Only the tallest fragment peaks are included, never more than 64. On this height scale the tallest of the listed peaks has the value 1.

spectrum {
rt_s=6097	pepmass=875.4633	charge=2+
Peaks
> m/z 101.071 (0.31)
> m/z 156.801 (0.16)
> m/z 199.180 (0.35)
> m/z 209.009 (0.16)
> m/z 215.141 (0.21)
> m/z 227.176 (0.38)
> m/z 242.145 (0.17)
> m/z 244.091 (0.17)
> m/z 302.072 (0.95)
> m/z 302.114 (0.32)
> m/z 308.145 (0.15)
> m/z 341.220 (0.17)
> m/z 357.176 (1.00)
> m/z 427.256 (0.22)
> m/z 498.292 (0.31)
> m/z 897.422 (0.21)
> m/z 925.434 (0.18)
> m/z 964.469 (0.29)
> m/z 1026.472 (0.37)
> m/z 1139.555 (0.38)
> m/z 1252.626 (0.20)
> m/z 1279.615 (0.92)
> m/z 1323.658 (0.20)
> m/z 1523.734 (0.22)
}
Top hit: IIAEALLEYETLDEK
Conf.: 90%
Mods: none
Formula: C79H128N16O28
Theoretical neutral mass: 1748.9084 Da
Precursor mass error: +2.1 ppm
Intensity explained: 35%
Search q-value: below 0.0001
Protein: ATP-dependent zinc metalloprotease FtsH (ftsH, A0A3S6QMJ7)
Protein positions: 606-620
Organism: Liquorilactobacillus hordei
Residues whose order the peaks leave open: A3-E4, Y9-K15
Annotation: 199.180 a2, 227.176 b2, 427.256 b4, 498.292 b5, 897.422 y7, 1026.472 y8, 1139.555 y9, 1252.626 y10, 1323.658 y11, 1523.734 y13

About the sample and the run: Conditions of this sample: organism: Liquorilactobacillus hordei; strain: TMW 1.1822; material: whole culture cells; treatment: none (single culture); time: 10 hour; medium: water kefir medium. Protease used: trypsin. The fragmentation method was HCD, and the measurements were made on Q Exactive HF.